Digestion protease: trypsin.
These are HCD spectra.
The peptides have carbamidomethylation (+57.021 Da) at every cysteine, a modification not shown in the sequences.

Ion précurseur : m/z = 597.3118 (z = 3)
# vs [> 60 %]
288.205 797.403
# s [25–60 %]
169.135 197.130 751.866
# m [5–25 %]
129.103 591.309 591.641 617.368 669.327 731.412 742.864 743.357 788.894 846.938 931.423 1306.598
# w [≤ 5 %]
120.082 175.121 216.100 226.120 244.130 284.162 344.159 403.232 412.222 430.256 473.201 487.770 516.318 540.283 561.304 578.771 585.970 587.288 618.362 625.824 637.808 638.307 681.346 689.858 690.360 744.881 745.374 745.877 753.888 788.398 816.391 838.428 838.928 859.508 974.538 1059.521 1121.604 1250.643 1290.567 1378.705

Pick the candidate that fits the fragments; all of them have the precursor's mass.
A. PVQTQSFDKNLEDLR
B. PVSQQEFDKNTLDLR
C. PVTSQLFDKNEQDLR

(B)
Ion types: b and y; matched: 8 for A, 30 for B and 7 for C.

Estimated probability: 99%
Assignments: 175.121 y1, 288.205 y2, 403.232 y3, 516.318 y4, 617.368 y5, 731.412 y6, 859.508 y7, 430.256 y7^2, 974.538 y8, 487.770 y8^2, 1121.604 y9, 561.304 y9^2, 1250.643 y10, 625.824 y10^2, 1378.705 y11, 689.858 y11^2, 753.888 y12^2, 797.403 y13^2, 846.938 y14^2, 197.130 b2, 284.162 b3, 412.222 b4, 540.283 b5, 669.327 b6, 816.391 b7, 931.423 b8, 1059.521 b9, 587.288 b10^2, 637.808 b11^2, 751.866 b13^2, 681.346 y11-17^2, 744.881 y12-18^2, 745.374 y12-17^2, 788.398 y13-18^2, 788.894 y13-17^2, 838.428 y14-17^2, 578.771 b10-17^2, 742.864 b13-18^2, 743.357 b13-17^2, 169.135 a2, 591.309 parent-18^3, 591.641 parent-17^3, 216.100 int SQ, 244.130 int DK, 344.159 int SQQ, 473.201 int SQQE, 120.082 imm. F, 638.307 b11^2 isotope, 690.360 y11^2 isotope, 745.877 y12-17^2 isotope, 838.928 y14-17^2 isotope